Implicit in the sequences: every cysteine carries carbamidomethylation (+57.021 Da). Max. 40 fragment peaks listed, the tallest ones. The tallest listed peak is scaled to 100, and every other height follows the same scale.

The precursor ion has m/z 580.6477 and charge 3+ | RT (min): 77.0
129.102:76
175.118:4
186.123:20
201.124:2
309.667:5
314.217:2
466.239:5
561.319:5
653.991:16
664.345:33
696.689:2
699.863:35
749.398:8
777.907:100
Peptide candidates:
1) GKGVAPVRGGGAGDLLCR (confidence 90%)
Mods: only the fixed ones
Theoretical neutral mass: 1738.9261 Da
Precursor error: -2.8 ppm
Matched intensity: 65%
Cleavages seen: 6 of 17
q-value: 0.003
Protein: Chaperone protein DnaJ (dnaJ, Q88DU3)
Location: 310-327
Taxon: Pseudomonas putida
Precursor neutral mass: 1738.921 Da
Peak annotations: {"175.118": "y_1", "186.123": "b_2", "561.319": "y_4", "664.345": "y_13++", "699.863": "y_14++", "749.398": "y_15++", "777.907": "y_16++"}

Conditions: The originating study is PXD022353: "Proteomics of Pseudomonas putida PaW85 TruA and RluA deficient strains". The sample was obtained from Pseudomonas putida KT2440. Conditions of this sample: strain: PaW85 (KT2440 isogenic); material: whole cells; genotype: truA deletion; medium: M9 glucose + casamino acids; time: mid-log phase. The enzyme used for digestion was trypsin. Acquisition was done on LTQ Orbitrap XL.